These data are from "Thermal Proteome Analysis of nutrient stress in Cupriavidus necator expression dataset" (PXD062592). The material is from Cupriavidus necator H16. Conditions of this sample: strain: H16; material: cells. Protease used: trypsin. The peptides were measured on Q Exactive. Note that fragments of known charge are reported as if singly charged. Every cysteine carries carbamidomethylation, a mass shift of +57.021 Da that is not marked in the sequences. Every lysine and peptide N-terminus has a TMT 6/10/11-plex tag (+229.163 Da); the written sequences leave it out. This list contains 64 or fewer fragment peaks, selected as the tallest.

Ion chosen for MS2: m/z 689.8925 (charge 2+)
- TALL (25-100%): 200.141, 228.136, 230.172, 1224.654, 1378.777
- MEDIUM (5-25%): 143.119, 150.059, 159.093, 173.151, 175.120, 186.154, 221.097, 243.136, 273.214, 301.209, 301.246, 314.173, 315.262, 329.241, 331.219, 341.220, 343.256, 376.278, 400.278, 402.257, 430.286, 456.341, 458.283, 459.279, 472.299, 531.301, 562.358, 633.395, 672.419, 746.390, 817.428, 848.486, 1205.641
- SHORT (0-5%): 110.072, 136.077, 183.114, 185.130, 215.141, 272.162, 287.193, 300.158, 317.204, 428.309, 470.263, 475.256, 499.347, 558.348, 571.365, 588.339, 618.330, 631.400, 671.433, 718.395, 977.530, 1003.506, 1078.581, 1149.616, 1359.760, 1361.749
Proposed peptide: ATESQAWK [0.99]
Modifications: only the fixed ones
Molecular formula: C56[13C]8H101N13[15N]2O18
Monoisotopic mass: 1377.7658 Da
Mass error: +3.4 ppm
Matched intensity: 42%
Bond coverage: 7 of 7
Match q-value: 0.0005
Source protein: Probable extra-cytoplasmic solute receptor,putative component of transport system, tripartite tricarboxylate transport (TTT) family (H16_A3718, Q0K5E7)
Protein positions: 275-282
Species: Cupriavidus necator
Peak annotations:
159.09  imm W
230.17  whole tag
273.21  a1
301.21  b1
376.28  y1
402.26  b2
531.30  b3
562.36  y2
618.33  b4
633.40  y3
718.40  a5
746.39  b5
817.43  b6
848.49  y5
977.53  y6
1003.51  b7
1078.58  y7
1378.78  prec